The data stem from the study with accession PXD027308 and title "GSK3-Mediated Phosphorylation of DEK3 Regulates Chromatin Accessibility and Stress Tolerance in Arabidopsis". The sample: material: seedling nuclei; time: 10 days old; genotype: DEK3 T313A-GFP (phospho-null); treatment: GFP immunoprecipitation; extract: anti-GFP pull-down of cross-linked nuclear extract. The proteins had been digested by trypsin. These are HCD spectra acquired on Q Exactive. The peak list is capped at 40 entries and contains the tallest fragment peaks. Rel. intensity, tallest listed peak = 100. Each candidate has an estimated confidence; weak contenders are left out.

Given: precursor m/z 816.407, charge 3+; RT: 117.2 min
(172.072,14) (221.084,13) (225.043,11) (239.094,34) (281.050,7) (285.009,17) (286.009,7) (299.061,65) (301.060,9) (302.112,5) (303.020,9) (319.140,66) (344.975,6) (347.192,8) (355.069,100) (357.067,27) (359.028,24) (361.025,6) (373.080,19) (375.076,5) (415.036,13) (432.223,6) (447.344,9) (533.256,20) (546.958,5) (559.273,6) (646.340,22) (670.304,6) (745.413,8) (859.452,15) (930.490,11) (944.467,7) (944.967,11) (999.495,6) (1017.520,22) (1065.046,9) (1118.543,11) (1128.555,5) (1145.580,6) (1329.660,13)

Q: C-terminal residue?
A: Lysine [K].

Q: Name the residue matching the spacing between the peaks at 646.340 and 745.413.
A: The spacing comes out at 99.073. That corresponds to valine (V), residue mass 99.068.

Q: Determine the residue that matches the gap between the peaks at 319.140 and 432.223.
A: The step is 113.083; leucine or isoleucine (L/I) has residue mass 113.084 and matches it.

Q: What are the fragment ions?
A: 347.192 -> y3 +AQ[Deamidated]K, 533.256 -> y5 +GE, 646.340 -> y6 +L, 745.413 -> y7 +V, 859.452 -> y8 +N, 930.490 -> y9 +A, 1017.520 -> y10 +S, 1145.580 -> y11 +Q, 1329.660 -> y13 +PS, 944.467 -> y18++, 1065.046 -> y20++ +IQ, 172.072 -> b2 +NG, 319.140 -> b3 +F, 432.223 -> b4 +I, 1118.543 -> b10, 1128.555 -> y11-NH3, 302.112 -> b3-NH3, 944.967 -> y18++ isotope

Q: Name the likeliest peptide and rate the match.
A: NGFIQSLKDDPSQSANVLGEAQ[Deamidated]K (95%)